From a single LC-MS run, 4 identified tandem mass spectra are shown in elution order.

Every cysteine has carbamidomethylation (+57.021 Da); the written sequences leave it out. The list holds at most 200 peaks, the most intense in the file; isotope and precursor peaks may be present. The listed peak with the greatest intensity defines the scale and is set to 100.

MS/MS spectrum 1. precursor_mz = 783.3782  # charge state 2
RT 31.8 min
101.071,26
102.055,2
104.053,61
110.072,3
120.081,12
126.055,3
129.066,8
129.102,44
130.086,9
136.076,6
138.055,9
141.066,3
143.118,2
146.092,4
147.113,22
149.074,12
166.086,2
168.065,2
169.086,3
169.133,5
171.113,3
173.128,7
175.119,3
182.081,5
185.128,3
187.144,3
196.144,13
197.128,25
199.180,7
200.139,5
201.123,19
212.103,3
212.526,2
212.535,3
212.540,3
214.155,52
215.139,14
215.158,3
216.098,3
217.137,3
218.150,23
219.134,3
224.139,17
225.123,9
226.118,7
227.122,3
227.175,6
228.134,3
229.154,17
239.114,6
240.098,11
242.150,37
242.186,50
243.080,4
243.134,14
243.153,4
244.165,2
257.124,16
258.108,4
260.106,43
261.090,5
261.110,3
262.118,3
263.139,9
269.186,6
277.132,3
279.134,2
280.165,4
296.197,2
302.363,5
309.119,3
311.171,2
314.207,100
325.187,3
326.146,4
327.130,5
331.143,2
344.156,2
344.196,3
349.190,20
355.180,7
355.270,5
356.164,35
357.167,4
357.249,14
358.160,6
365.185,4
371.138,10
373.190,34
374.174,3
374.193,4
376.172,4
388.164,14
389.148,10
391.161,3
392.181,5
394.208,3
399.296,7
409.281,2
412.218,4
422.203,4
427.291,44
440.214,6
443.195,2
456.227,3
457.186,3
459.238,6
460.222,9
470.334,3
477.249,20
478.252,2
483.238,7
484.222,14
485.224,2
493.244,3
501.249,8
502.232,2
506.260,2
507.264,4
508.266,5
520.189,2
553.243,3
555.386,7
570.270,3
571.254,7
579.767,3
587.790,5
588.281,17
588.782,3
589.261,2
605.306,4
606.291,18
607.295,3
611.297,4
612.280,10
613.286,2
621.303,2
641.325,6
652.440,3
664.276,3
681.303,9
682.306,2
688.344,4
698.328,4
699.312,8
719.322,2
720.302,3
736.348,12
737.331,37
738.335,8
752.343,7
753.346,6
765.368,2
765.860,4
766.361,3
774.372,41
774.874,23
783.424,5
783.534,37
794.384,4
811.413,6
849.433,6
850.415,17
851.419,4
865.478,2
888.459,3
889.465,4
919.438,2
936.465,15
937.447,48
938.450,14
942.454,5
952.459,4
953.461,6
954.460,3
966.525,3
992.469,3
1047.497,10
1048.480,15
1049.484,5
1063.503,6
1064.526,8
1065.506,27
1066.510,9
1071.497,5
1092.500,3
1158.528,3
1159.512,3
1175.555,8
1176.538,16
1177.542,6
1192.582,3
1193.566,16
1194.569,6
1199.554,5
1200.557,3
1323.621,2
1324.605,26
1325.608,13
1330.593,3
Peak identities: 147.11 = y1, 218.15 = y2, 349.19 = y3, 477.25 = y4, 606.29 = y5, 737.33 = y6, 850.42 = y7, 937.45 = y8, 1065.51 = y9, 1193.57 = y10, 1324.61 = y11, 242.15 = b2, 373.19 = b3, 501.25 = b4, 129.10 = y1-H2O, 130.09 = y1-NH3, 200.14 = y2-H2O, 201.12 = y2-NH3, 459.24 = y4-H2O, 460.22 = y4-NH3, 589.26 = y5-NH3, 720.30 = y6-NH3, 919.44 = y8-H2O, 1047.50 = y9-H2O, 1048.48 = y9-NH3, 1175.56 = y10-H2O, 1176.54 = y10-NH3, 588.28 = y10-H2O++, 224.14 = b2-H2O, 225.12 = b2-NH3, 355.18 = b3-H2O, 356.16 = b3-NH3, 483.24 = b4-H2O, 484.22 = b4-NH3, 611.30 = b5-H2O, 612.28 = b5-NH3, 698.33 = b6-H2O, 699.31 = b6-NH3, 811.41 = b7-H2O, 942.45 = b8-H2O, 1071.50 = b9-H2O, 1199.55 = b10-H2O, 1330.59 = b11-H2O, 101.07 = a1, 214.16 = a2, 774.37 = prec-H2O++, 216.10 = int. QS, 257.12 = int. QQ, 258.11 = int. Q[+0.9840]Q, 260.11 = int. MQ, 261.09 = int. MQ[+0.9840], 326.15 = int. QQS-H2O, 331.14 = int. QMA, 344.16 = int. QQS, 374.17 = int. IMQ[+0.9840], 388.16 = int. MQQ, 389.15 = int. MQ[+0.9840]Q, 502.23 = int. IMQ[+0.9840]Q, 520.19 = int. MQ[+0.9840]QM, 104.05 = immonium M, 215.16 = a2 M+1, 261.11 = int. MQ M+1, 357.17 = b3-NH3 M+1, 374.19 = b3 M+1, 478.25 = y4 M+1, 485.22 = b4-NH3 M+1, 588.78 = y10-H2O++ M+1, 607.30 = y5 M+1, 613.29 = b5-NH3 M+1, 738.34 = y6 M+1, 774.87 = prec-H2O++ M+1, 851.42 = y7 M+1, 938.45 = y8 M+1, 1049.48 = y9-NH3 M+1, 1066.51 = y9 M+1, 1177.54 = y10-NH3 M+1, 1194.57 = y10 M+1, 1200.56 = b10-H2O M+1, 1325.61 = y11 M+1
Rank 1: QLMQQSIMQ[+0.9840]QMAK - very strong, 99%
Calculated mass: 1564.7412 Da; Mass error: +0.4 ppm

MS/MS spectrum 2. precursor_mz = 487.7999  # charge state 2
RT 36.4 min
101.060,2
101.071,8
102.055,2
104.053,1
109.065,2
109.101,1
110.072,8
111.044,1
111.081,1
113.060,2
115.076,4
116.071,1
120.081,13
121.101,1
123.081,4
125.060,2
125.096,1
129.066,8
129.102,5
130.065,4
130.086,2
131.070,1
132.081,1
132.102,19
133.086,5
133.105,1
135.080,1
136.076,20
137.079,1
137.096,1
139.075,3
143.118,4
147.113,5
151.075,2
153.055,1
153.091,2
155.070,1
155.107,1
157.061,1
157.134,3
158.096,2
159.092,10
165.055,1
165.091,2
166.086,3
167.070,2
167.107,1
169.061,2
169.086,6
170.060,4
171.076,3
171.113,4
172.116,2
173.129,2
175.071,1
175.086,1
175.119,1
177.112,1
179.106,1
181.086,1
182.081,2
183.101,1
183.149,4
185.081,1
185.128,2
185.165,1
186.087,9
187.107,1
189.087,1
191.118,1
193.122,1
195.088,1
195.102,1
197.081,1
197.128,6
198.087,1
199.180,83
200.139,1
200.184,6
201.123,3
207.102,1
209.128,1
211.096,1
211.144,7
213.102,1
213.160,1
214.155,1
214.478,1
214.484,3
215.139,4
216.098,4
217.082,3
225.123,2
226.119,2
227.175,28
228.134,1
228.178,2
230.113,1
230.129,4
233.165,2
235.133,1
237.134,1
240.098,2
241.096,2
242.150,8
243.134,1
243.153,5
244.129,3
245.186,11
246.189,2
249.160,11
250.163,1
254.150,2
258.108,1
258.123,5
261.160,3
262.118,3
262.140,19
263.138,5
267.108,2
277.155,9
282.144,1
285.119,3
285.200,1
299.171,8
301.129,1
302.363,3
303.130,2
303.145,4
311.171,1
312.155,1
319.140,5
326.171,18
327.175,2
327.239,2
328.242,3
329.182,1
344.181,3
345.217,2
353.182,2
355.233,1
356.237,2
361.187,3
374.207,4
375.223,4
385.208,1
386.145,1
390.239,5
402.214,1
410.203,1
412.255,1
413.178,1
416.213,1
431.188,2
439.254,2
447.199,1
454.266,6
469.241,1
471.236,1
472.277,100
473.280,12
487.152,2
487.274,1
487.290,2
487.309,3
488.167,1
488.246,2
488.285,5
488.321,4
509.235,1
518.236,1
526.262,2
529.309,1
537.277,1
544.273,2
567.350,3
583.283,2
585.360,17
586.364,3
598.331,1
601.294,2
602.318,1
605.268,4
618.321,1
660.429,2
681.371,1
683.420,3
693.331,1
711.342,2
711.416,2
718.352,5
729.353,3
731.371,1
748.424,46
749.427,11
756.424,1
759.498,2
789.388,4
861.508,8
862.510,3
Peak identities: 147.11 = y1, 262.14 = y2, 375.22 = y3, 472.28 = y4, 585.36 = y5, 748.42 = y6, 861.51 = y7, 227.18 = b2, 390.24 = b3, 129.10 = y1-H2O, 130.09 = y1-NH3, 244.13 = y2-H2O, 454.27 = y4-H2O, 567.35 = y5-H2O, 199.18 = a2, 183.15 = int. LP-CO, 211.14 = int. LP, 249.16 = int. LY-CO, 277.16 = int. LY, 326.17 = int. PLD, 374.21 = int. YLP, 439.25 = int. LPLD, 487.29 = int. LYLP, 136.08 = immonium Y, 137.08 = immonium Y M+1, 200.18 = a2 M+1, 228.18 = b2 M+1, 250.16 = int. LY-CO M+1, 327.18 = int. PLD M+1, 473.28 = y4 M+1, 586.36 = y5 M+1, 749.43 = y6 M+1, 862.51 = y7 M+1
Rank 1: LLYLPLDK - very strong, 99%
Calculated mass: 973.5848 Da; Mass error: +0.4 ppm

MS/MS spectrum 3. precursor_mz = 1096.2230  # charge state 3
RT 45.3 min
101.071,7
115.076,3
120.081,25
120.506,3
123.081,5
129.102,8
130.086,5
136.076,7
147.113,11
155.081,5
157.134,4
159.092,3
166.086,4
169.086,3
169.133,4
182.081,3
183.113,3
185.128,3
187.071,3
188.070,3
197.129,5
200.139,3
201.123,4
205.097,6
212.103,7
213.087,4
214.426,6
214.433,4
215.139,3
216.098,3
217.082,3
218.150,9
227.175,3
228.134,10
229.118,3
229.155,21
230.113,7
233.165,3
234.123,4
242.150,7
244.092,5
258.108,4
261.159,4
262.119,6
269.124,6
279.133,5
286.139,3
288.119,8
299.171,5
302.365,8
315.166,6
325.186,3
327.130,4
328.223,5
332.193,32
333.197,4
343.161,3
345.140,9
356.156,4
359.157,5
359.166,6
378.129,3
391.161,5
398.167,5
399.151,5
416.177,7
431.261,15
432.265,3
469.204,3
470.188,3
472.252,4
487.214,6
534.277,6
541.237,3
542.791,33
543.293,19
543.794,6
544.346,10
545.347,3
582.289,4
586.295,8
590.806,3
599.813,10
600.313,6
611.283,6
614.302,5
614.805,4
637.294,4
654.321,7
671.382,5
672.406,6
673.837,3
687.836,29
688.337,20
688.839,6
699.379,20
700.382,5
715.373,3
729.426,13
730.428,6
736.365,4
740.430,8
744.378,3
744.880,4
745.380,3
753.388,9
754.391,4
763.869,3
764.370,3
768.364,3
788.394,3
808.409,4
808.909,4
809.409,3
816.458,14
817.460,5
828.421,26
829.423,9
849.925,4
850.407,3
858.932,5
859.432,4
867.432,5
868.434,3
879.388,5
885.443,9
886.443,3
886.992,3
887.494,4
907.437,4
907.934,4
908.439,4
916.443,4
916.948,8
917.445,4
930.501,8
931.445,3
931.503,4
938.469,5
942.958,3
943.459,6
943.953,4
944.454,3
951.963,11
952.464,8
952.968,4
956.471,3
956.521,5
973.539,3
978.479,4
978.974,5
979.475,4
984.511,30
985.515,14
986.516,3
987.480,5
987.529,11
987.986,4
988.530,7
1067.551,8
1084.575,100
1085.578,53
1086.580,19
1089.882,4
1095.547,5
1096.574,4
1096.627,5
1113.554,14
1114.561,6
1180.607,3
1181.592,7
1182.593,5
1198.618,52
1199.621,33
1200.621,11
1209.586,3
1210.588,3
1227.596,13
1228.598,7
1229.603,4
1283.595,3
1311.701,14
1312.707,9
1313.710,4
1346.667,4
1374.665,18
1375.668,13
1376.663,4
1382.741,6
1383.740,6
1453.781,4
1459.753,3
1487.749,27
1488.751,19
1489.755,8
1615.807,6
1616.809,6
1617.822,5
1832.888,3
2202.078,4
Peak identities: 147.11 = y1, 218.15 = y2, 332.19 = y3, 431.26 = y4, 544.35 = y5, 672.41 = y7, 729.43 = y8, 816.46 = y9, 930.50 = y10, 987.53 = y11, 1084.58 = y12, 542.79 = y12++, 1198.62 = y13, 599.81 = y13++, 1311.70 = y14, 1382.74 = y15, 1453.78 = y16, 359.17 = b3, 472.25 = b4, 586.30 = b5, 699.38 = b6, 828.42 = b7, 885.44 = b8, 984.51 = b9, 1113.55 = b10, 1227.60 = b11, 614.30 = b11++, 1374.67 = b12, 687.84 = b12++, 1487.75 = b13, 744.38 = b13++, 1615.81 = b14, 808.41 = b14++, 858.93 = b15++, 916.44 = b16++, 951.96 = b17++, 987.48 = b18++, 129.10 = y1-H2O, 130.09 = y1-NH3, 200.14 = y2-H2O, 201.12 = y2-NH3, 315.17 = y3-NH3, 1067.55 = y12-NH3, 534.28 = y12-NH3++, 1180.61 = y13-H2O, 1181.59 = y13-NH3, 590.81 = y13-H2O++, 867.43 = b8-H2O, 1209.59 = b11-H2O, 849.93 = b15-H2O++, 907.44 = b16-H2O++, 942.96 = b17-H2O++, 943.46 = b17-NH3++, 978.48 = b18-H2O++, 671.38 = a6, 956.52 = a9, 1346.67 = a12, 1459.75 = a13, 1089.88 = prec-NH3+++, 155.08 = int. PG, 157.13 = int. AI-CO, 185.13 = int. AI, 187.07 = int. EG, 212.10 = int. NP, 216.10 = int. EN-CO, 217.08 = int. TD, 228.13 = int. LN, 229.12 = int. DL, 230.11 = int. QT, 233.17 = int. FI-CO, 234.12 = int. NF-CO, 242.15 = int. IQ, 244.09 = int. EN, 258.11 = int. DAA, 261.16 = int. FI, 262.12 = int. NF, 269.12 = int. NPG, 286.14 = int. EGV, 288.12 = int. TDA, 299.17 = int. AIN, 325.19 = int. INP, 327.13 = int. QTD-H2O, 343.16 = int. DLN, 345.14 = int. QTD, 356.16 = int. PGNS, 359.16 = int. TDAA, 391.16 = int. ENF, 416.18 = int. QTDA, 101.07 = immonium Q, 120.08 = immonium F, 333.20 = y3 M+1, 432.27 = y4 M+1, 543.29 = y12++ M+1, 543.79 = y12++ M+2, 545.35 = y5 M+1, 600.31 = y13++ M+1, 614.81 = b11++ M+1, 688.34 = b12++ M+1, 688.84 = b12++ M+2, 700.38 = b6 M+1, 730.43 = y8 M+1, 744.88 = b13++ M+1, 745.38 = b13++ M+2, 808.91 = b14++ M+1, 809.41 = b14++ M+2, 817.46 = y9 M+1, 829.42 = b7 M+1, 859.43 = b15++ M+1, 868.43 = b8-H2O M+1, 886.44 = b8 M+1, 907.93 = b16-H2O++ M+1, 908.44 = b16-H2O++ M+2, 916.95 = b16++ M+1, 917.45 = b16++ M+2, 931.50 = y10 M+1, 943.95 = b17-NH3++ M+1, 944.45 = b17-NH3++ M+2, 952.46 = b17++ M+1, 952.97 = b17++ M+2, 978.97 = b18-H2O++ M+1, 979.48 = b18-H2O++ M+2, 985.52 = b9 M+1, 986.52 = b9 M+2, 987.99 = b18++ M+1, 988.53 = y11 M+1, 1085.58 = y12 M+1, 1086.58 = y12 M+2, 1114.56 = b10 M+1, 1182.59 = y13-NH3 M+1, 1199.62 = y13 M+1, 1200.62 = y13 M+2, 1210.59 = b11-H2O M+1, 1228.60 = b11 M+1, 1229.60 = b11 M+2, 1312.71 = y14 M+1, 1313.71 = y14 M+2, 1375.67 = b12 M+1, 1376.66 = b12 M+2, 1383.74 = y15 M+1, 1488.75 = b13 M+1, 1489.76 = b13 M+2, 1616.81 = b14 M+1, 1617.82 = b14 M+2
Rank 1: RSDLNIEGVENFIQTDAAINPGNSGGALVNAK isolated at M+2 - very strong, 99%
Calculated mass: 3283.6433 Da

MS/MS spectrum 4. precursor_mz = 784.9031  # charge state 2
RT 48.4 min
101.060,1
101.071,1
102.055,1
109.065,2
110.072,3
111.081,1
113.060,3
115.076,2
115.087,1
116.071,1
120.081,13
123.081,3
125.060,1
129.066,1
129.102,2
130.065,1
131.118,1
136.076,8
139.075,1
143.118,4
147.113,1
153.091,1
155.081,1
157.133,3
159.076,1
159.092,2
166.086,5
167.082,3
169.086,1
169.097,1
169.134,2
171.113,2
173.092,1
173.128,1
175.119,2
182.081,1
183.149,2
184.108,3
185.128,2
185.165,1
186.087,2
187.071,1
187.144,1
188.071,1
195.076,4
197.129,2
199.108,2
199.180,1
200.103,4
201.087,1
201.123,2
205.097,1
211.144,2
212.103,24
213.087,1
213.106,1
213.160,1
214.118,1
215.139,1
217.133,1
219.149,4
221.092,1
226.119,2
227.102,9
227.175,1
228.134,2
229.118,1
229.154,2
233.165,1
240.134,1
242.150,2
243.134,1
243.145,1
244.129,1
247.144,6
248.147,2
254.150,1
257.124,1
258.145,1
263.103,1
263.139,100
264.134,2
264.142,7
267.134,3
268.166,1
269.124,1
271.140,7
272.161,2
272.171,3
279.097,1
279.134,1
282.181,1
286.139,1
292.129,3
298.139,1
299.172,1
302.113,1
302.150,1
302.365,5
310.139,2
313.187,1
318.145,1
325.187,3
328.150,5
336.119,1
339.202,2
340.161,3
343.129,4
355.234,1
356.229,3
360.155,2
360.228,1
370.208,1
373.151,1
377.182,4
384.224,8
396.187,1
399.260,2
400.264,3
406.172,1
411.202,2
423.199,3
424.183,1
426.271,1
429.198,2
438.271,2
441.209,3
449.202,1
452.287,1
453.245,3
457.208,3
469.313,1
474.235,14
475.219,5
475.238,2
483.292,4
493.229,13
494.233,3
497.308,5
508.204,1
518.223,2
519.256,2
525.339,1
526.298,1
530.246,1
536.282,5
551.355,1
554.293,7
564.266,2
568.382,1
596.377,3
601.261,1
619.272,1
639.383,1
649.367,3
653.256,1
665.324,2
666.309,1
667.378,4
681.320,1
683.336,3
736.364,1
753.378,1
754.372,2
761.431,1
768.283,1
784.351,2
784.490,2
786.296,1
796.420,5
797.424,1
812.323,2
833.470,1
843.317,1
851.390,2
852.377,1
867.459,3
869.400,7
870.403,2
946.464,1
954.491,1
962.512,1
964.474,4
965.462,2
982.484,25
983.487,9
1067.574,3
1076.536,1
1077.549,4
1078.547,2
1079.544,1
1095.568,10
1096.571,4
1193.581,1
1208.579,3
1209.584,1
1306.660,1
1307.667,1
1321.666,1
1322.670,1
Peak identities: 166.09 = y1, 263.14 = y2, 377.18 = y3, 474.24 = y4, 211.14 = b2, 325.19 = b3, 453.25 = b5, 554.29 = b6, 667.38 = b7, 796.42 = b8, 867.46 = b9, 982.48 = b10, 1095.57 = b11, 1306.66 = b13, 360.16 = y3-NH3, 457.21 = y4-NH3, 536.28 = b6-H2O, 649.37 = b7-H2O, 964.47 = b10-H2O, 965.46 = b10-NH3, 1077.55 = b11-H2O, 183.15 = a2, 526.30 = a6, 639.38 = a7, 954.49 = a10, 1067.57 = a11, 101.07 = int. GA-CO, 129.07 = int. GA, 155.08 = int. AT-H2O, 159.08 = int. AD-CO, 173.09 = int. AT, 184.11 = int. PN-CO, 187.07 = int. AD, 187.14 = int. TI-CO, 197.13 = int. TI-H2O, 201.09 = int. EA, 201.12 = int. DI-CO, 212.10 = int. PN, 215.14 = int. TI, 229.12 = int. DI, 243.13 = int. IE, 269.12 = int. PNG, 340.16 = int. PNGA, 429.20 = int. IEAD, 441.21 = int. PNGAT, 102.06 = immonium E, 120.08 = immonium F, 213.11 = int. PN M+1, 264.14 = y2 M+1, 475.24 = y4 M+1, 797.42 = b8 M+1, 983.49 = b10 M+1, 1078.55 = b11-H2O M+1, 1079.54 = b11-H2O M+2, 1096.57 = b11 M+1, 1307.67 = b13 M+1
Rank 1: IPNGATIEADIPNPF - very strong, 99%
Calculated mass: 1567.7882 Da; Mass error: +2.2 ppm

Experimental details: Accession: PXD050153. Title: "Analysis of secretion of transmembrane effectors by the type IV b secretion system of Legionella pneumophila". The sample was sourced from Legionella pneumophila. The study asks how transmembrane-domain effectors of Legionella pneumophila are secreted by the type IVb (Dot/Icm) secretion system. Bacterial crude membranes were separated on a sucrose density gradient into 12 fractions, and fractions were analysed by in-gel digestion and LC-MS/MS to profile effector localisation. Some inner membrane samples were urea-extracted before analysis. The peptides come from proteins digested with trypsin. These are HCD spectra acquired on Q Exactive.